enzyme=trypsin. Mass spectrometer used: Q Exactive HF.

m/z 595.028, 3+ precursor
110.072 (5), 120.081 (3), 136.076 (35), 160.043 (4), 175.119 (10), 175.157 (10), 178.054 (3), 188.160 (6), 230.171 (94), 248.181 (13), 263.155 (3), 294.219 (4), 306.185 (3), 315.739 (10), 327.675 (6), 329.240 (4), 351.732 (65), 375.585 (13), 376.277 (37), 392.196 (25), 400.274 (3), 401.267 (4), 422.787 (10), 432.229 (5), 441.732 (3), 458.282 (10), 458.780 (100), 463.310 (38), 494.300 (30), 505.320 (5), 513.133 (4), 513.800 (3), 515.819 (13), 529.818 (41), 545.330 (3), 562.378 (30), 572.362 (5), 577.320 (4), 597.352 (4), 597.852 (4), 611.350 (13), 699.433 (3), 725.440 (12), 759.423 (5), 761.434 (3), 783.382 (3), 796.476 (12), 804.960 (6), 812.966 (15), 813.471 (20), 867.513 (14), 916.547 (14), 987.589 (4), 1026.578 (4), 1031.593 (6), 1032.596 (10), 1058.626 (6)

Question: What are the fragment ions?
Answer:
- 136.076: imm(Y)
- 230.171: intact tag
- 294.219: b1++
- 351.732: b2++
- 376.277: y1
- 401.267: b3++
- 458.780: b4++
- 463.310: y2
- 494.300: b5++
- 529.818: b6++
- 562.378: y3
- 611.350: b7++
- 725.440: y4
- 796.476: y5
- 867.513: y6
- 916.547: b4
- 987.589: b5
- 1058.626: b6

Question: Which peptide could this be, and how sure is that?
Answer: (+229.16)-K(+229.16)DVDAAYVSK(+229.16)
Estimated probability: 0.99

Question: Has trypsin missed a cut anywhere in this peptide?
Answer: The chain stayed uncut after K1, which makes 1.

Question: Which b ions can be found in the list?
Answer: b1, b2, b3, b4, b5, b6 and b7.

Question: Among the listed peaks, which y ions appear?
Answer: y1, y2, y3, y4, y5 and y6.

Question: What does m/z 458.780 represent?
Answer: The ion b4++ gives the peak at m/z 458.780; it corresponds to the first 4 residues (KDVD), charge 2+.